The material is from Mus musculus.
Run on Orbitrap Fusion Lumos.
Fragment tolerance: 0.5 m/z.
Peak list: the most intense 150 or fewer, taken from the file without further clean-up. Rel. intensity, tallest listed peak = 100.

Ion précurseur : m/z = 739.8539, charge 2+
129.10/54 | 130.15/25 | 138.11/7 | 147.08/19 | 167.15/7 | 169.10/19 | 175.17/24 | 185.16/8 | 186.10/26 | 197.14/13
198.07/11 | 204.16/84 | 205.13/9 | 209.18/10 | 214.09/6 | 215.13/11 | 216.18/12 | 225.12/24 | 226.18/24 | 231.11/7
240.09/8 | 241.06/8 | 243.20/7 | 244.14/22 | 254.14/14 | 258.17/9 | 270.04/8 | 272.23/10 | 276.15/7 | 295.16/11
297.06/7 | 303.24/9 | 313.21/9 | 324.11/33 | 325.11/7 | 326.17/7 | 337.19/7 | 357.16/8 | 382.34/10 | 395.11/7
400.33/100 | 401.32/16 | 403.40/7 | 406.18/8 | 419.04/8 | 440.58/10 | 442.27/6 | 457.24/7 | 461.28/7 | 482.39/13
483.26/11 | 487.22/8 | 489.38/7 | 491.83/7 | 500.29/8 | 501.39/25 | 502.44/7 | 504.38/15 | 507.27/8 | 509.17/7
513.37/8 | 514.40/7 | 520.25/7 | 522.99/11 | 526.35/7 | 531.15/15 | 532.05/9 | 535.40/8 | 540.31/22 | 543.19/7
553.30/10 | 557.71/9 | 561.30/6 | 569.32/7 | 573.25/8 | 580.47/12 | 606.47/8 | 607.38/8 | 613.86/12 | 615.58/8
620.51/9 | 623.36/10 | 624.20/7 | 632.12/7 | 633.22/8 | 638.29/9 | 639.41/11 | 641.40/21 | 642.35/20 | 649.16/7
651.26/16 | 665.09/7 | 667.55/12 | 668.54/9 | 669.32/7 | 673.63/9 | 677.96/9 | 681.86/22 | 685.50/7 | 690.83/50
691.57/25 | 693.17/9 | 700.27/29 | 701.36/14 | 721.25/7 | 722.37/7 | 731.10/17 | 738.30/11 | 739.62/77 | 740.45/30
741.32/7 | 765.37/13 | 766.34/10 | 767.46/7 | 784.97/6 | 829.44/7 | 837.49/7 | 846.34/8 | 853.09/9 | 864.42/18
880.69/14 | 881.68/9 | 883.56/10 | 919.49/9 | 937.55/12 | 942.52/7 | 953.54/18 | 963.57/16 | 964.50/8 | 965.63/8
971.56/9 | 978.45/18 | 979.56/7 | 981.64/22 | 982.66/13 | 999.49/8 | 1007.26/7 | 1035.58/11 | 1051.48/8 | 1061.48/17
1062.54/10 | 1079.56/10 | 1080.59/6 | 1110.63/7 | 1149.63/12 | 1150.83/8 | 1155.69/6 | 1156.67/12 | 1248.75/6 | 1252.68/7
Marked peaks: {"400.33": "y4", "204.16": "y2", "129.10": "a1", "690.83": "parent-H3PO4++", "324.11": "b2", "501.39": "y5", "147.08": "y1", "978.45": "b8", "864.42": "b7", "731.10": "parent-H2O++", "1061.48": "b9-H2O", "651.26": "b5", "401.32": "y4 M+1", "765.37": "b6", "623.36": "a5", "1062.54": "b9-H2O M+1", "553.30": "b5-H3PO4", "1079.56": "b9", "303.24": "y3", "633.22": "b5-H2O", "1051.48": "a9", "846.34": "b7-H2O", "502.44": "y5 M+1", "979.56": "b8 M+1", "1080.59": "b9 M+1", "1155.69": "y11"}
Matches: {"RS[Phospho]PTENVNTPVGK": 0.95}
Modified residues: phosphorylation on S2
Calculated mass: 1477.6926 Da
Cleavages seen: 9 of 12
Source protein: MAP kinase-activating death domain protein (Madd, Q80U28)
Taxon: Mus musculus
Order not fixed by the main ion series: R1-S2, P3-E5